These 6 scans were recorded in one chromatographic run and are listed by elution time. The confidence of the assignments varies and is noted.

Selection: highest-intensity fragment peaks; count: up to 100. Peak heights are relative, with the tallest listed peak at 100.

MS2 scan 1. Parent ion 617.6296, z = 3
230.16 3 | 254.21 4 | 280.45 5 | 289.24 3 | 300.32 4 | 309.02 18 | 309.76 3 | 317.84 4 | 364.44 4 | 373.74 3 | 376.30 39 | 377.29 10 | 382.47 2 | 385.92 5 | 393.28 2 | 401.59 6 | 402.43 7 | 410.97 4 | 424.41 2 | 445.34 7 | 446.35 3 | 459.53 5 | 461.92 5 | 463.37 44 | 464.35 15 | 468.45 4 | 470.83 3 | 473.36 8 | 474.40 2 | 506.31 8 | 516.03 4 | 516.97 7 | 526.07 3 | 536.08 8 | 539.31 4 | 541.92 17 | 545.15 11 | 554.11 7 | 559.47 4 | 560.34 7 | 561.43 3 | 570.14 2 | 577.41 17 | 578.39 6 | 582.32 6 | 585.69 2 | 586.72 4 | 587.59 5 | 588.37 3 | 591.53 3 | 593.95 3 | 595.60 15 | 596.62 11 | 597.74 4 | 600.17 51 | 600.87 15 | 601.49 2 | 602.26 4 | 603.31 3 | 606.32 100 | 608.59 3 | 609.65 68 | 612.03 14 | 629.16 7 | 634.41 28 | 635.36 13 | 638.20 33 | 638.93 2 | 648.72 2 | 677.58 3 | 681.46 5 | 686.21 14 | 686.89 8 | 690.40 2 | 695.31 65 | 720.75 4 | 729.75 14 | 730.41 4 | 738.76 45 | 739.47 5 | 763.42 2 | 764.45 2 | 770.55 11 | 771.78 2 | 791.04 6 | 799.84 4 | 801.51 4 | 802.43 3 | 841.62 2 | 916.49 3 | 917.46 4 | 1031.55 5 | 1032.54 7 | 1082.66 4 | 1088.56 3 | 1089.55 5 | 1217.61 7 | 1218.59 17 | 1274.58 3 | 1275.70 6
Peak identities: 376.30 is y1, 463.37 is y2, 577.41 is y3, 634.41 is y4, 763.42 is y5, 254.21 is b2, 424.41 is b4, 539.31 is b5, 801.51 is b7, 916.49 is b8, 1031.55 is b9, 1088.56 is b10, 545.15 is b10 2+, 1217.61 is b11, 609.65 is b11 2+, 1274.58 is b12, 638.20 is b12 2+, 738.76 is b14 2+, 445.34 is y2-H2O, 560.34 is y3-NH3, 729.75 is b14-H2O 2+ or b14-NH3 2+, 612.03 is precursor-H2O 3+, 377.29 is y1 isotope, 464.35 is y2 isotope, 561.43 is y3-NH3 isotope, 578.39 is y3 isotope, 635.36 is y4 isotope
Potential peptides:
1. RPGLDFDDDGEGNSK(+229.16) - 99%
Bonds covered: 11 of 14; Observed mass: 1849.867 Da

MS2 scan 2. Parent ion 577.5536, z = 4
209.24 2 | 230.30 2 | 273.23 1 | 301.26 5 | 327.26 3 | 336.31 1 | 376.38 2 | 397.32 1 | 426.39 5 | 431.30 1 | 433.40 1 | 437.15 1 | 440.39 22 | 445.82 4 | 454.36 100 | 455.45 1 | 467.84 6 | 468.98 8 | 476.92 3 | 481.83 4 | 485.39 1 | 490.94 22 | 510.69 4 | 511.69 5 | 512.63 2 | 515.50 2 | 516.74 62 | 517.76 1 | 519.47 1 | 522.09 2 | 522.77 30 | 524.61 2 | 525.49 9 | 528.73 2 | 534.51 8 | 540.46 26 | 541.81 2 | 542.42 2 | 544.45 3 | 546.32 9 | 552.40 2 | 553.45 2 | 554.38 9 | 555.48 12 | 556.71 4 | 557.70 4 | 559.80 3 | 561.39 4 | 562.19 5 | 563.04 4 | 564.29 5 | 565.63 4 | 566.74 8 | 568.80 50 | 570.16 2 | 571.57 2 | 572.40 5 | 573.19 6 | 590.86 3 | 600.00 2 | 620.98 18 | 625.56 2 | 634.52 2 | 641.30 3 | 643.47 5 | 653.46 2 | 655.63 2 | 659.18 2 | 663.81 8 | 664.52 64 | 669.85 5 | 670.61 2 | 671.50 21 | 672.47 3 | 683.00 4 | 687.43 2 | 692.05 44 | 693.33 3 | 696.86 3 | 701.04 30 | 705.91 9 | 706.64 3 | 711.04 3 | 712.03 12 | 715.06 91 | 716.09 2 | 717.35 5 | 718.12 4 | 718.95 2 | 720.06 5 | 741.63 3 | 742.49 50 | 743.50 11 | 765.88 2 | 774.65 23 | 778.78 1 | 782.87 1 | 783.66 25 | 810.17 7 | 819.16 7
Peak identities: 454.36 is y6 2+, 555.48 is y8 2+, 620.98 is y9 2+, 664.52 is y10 2+, 715.06 is y11 2+, 783.66 is y12 2+, 522.77 is y12 3+, 301.26 is b1, 572.40 is b4, 671.50 is b5, 742.49 is b6, 440.39 is b7 2+, 490.94 is b8 2+, 534.51 is b9 2+, 701.04 is b12 2+, 712.03 is b17 3+, 554.38 is b4-H2O, 525.49 is b9-H2O 2+, 692.05 is b12-H2O 2+, 546.32 is y13 3+ or y8-H2O 2+, 705.91 is y11-H2O 2+ or b17-H2O 3+, 672.47 is b5 isotope, 743.50 is b6 isotope
Potential peptides:
1. (+229.16)-APSSVAHTSMSDNGGFK(+229.16)R - 99%
Bonds covered: 10 of 17; Observed mass: 2306.185 Da

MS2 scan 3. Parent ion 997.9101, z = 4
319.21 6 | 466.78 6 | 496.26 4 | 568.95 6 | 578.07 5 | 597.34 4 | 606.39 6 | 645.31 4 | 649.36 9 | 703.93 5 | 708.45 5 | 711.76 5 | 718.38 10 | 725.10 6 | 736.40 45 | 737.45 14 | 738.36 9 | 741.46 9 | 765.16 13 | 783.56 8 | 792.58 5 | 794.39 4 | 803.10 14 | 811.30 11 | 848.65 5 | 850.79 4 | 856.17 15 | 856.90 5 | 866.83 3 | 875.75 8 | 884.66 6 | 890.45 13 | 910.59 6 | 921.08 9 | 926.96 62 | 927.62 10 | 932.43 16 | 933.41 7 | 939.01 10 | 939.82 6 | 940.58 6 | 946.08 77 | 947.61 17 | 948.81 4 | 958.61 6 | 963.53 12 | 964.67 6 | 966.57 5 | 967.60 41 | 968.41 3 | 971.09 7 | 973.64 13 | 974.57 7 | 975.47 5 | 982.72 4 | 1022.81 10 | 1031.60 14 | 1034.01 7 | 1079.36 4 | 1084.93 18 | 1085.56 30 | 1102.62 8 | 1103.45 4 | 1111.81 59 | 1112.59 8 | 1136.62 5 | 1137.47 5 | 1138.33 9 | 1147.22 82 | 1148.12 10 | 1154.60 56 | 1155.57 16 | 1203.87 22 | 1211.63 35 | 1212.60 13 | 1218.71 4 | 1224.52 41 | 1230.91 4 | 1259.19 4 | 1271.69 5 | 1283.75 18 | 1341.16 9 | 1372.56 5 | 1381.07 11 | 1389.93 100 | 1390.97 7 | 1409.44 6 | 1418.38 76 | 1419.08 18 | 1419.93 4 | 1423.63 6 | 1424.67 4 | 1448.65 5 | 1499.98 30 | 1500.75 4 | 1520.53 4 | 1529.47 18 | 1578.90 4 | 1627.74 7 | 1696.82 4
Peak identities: 319.21 is y3, 932.43 is y9, 466.78 is y9 2+, 1448.65 is y14, 910.59 is y17 2+, 939.01 is y18 2+, 967.60 is y19 2+, 1031.60 is y20 2+, 1111.81 is y21 2+, 741.46 is y21 3+, 1147.22 is y22 2+, 765.16 is y22 3+, 1203.87 is y23 2+, 1283.75 is y24 2+, 856.17 is y24 3+, 1341.16 is y25 2+, 1389.93 is y26 2+, 926.96 is y26 3+, 1418.38 is y27 2+, 946.08 is y27 3+, 1499.98 is y28 2+, 1578.90 is y30 2+, 649.36 is b3, 736.40 is b4, 890.45 is b6, 1154.60 is b8, 1211.63 is b9, 1423.63 is b11, 1696.82 is b13, 1085.56 is b18 2+, 1529.47 is b26 2+, 1224.52 is b32 3+, 1102.62 is y21-H2O 2+, 718.38 is b4-H2O, 973.64 is b7-H2O, 1136.62 is b8-H2O, 963.53 is a7, 803.10 is y15 2+ or y23 3+, 737.45 is b4 isotope, 933.41 is y9 isotope, 974.57 is b7-H2O isotope, 1155.57 is b8 isotope, 1212.60 is b9 isotope, 1424.67 is b11 isotope
Potential peptides:
1. (+229.16)-VC(+57.02)C(+57.02)SPGTYGPDC(+57.02)LAC(+57.02)QGGSQRPC(+57.02)SGN(+0.98)GHC(+57.02)SGDGSR - 90%
Bonds covered: 19 of 34; Observed mass: 3987.611 Da

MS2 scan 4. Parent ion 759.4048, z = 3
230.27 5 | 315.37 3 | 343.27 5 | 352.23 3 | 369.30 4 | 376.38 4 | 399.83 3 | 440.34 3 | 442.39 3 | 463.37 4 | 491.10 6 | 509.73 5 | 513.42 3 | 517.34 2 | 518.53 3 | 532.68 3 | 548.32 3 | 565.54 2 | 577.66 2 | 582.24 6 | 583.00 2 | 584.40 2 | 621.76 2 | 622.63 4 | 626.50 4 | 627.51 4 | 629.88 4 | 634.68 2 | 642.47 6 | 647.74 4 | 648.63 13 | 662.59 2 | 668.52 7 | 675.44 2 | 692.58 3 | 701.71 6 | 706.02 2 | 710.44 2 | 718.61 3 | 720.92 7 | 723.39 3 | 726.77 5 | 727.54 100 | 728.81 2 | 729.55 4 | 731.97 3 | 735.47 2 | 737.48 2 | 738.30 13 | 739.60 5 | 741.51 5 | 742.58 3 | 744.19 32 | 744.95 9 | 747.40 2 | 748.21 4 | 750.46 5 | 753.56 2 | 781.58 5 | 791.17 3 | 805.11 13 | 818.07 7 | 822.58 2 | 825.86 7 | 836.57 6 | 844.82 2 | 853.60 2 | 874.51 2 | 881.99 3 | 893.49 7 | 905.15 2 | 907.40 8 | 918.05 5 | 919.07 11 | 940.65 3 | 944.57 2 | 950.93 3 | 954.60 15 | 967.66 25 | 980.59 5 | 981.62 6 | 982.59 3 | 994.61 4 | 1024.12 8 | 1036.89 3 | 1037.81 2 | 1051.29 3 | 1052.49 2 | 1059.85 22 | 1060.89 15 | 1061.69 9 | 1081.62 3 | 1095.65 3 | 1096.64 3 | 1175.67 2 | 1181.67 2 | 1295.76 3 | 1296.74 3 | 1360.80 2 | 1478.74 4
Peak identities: no ion series assigned
Potential peptides: no reliable match
Observed mass: 2275.193 Da

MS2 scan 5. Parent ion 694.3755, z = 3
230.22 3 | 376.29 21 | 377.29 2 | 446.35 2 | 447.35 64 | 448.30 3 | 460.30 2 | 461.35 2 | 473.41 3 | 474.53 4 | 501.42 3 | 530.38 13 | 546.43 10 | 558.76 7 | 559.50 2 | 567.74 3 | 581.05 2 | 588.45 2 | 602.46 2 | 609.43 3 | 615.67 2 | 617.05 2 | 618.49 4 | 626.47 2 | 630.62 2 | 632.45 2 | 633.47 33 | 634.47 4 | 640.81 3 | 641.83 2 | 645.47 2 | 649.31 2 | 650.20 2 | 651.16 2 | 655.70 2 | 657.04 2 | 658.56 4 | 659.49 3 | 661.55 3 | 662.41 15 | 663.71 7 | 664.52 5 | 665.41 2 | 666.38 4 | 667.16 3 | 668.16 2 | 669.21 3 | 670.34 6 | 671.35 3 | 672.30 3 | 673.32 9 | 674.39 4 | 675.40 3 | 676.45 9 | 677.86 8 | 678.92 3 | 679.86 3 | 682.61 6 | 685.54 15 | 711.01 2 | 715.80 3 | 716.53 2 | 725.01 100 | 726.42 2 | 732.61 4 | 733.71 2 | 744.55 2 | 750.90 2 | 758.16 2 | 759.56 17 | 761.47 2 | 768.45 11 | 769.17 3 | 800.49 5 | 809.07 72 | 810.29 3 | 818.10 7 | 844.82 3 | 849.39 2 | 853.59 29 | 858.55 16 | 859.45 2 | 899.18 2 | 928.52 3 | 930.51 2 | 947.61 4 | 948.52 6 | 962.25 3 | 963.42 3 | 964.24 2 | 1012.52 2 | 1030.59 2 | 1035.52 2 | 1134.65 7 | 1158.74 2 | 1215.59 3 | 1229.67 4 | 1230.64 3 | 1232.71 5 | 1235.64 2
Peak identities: 376.29 is y1, 447.35 is y2, 546.43 is y3, 633.47 is y4, 732.61 is y5, 947.61 is y7, 1232.71 is y10, 849.39 is b6, 948.52 is b7, 1035.52 is b8, 1134.65 is b9, 1235.64 is b10, 618.49 is b10 2+, 725.01 is b12 2+, 768.45 is b13 2+, 853.59 is b15 2+, 759.56 is b13-H2O 2+, 809.07 is b14-H2O 2+, 377.29 is y1 isotope, 448.30 is y2 isotope, 634.47 is y4 isotope, 733.71 is y5 isotope
Potential peptides:
1. (+229.16)-TSSDNN(+0.98)VSVTNVSVAK(+229.16) - 80%
2. (+229.16)-TSSDN(+0.98)NVSVTNVSVAK(+229.16) - 15%
Observed mass: 2080.105 Da

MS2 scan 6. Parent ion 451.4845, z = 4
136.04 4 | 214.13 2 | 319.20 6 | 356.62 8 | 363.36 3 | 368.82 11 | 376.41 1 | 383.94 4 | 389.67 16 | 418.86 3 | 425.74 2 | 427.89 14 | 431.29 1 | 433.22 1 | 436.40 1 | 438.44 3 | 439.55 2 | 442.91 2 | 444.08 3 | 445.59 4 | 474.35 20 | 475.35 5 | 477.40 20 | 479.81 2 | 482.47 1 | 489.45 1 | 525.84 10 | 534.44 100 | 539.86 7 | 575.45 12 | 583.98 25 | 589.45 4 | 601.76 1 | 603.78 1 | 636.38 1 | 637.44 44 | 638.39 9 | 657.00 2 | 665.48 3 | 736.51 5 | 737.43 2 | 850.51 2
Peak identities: 363.36 is y5 2+, 427.89 is y6 2+, 477.40 is y7 2+, 534.44 is y8 2+, 356.62 is y8 3+, 583.98 is y9 2+, 389.67 is y9 3+, 665.48 is y10 2+, 444.08 is y10 3+, 474.35 is b2, 637.44 is b3, 736.51 is b4, 368.82 is b4 2+, 850.51 is b5, 539.86 is b7 2+, 418.86 is y6-H2O 2+, 136.04 is immonium Y, 638.39 is b3 isotope, 737.43 is b4 isotope
Potential peptides:
1. (+229.16)-PFYVNVEFHHER - 99%
Bonds covered: 6 of 11; Observed mass: 1801.909 Da

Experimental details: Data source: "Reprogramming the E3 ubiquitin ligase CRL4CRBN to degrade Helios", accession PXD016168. Taxonomy: Homo sapiens. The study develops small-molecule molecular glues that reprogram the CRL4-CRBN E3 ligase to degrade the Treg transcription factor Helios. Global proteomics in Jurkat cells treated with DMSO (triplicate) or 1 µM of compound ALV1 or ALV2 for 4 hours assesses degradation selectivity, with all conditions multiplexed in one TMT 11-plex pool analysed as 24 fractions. Sample details: run type: fraction series; strain: Jurkat; material: cells; health: T-cell acute lymphoblastic leukemia cell line; time: 4 hours; tmt channels: vehicle (DMSO) x3, ALV1 1 µM, ALV2 1 µM; fraction: 21. Digest: trypsin. The instrument in this experiment was Orbitrap Fusion Lumos; ions were fragmented by CID. The fragment scans are low resolution (about ±0.5 m/z).